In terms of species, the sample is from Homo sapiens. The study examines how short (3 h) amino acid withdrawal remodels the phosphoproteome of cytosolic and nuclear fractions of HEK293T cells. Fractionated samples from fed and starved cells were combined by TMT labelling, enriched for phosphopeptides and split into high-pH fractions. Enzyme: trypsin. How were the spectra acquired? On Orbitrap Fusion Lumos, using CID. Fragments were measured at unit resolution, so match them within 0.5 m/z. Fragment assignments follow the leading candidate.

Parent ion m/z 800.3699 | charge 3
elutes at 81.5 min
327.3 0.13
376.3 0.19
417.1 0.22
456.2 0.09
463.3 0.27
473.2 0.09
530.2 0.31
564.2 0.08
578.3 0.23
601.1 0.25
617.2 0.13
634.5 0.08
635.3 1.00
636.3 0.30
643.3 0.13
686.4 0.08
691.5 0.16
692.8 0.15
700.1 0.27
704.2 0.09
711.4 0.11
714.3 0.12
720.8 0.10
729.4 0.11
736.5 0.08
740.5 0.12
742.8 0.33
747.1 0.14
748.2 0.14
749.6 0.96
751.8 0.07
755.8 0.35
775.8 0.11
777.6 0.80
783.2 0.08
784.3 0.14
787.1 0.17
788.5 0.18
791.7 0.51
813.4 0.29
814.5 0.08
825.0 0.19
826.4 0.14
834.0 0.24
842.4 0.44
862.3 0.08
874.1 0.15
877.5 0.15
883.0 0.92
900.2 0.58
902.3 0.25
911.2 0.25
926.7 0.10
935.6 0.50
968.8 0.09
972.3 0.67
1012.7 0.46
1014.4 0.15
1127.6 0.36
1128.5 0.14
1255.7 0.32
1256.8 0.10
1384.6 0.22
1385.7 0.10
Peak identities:
mz,ion
376.3,y1+
463.3,y2+
578.3,y3+
635.3,y4+
643.3,y9++
749.6,y11++
842.4,y13++
900.2,y14++
935.6,y15++
742.8,y19+++
417.1,b4+
530.2,b5+
601.1,b6+
902.3,b9+
686.4,b13++
826.4,b15++
883.0,b16++
911.2,b17++
968.8,b18++
1012.7,b19++
617.2,y4-H2O+
634.5,y9-H2O++
740.5,y11-H2O++
720.8,b14-H3PO4++
777.6,b15-H3PO4++
874.1,b16-H2O++
862.3,b17-H3PO4++
834.0,b16-H3PO4++ or y13-NH3++
636.3,y4+ isotope
Best hit: (+42.01)-MEGGLADGEPDRTS(+79.97)LLGDSK(+229.16), probability 0.80 or (+42.01)-MEGGLADGEPDRT(+79.97)SLLGDSK(+229.16), probability 0.20
From protein: Oxysterol-binding protein-related protein 8 (OSBPL8, Q9BZF1)
Species: Homo sapiens
Measured neutral mass: 2398.088 Da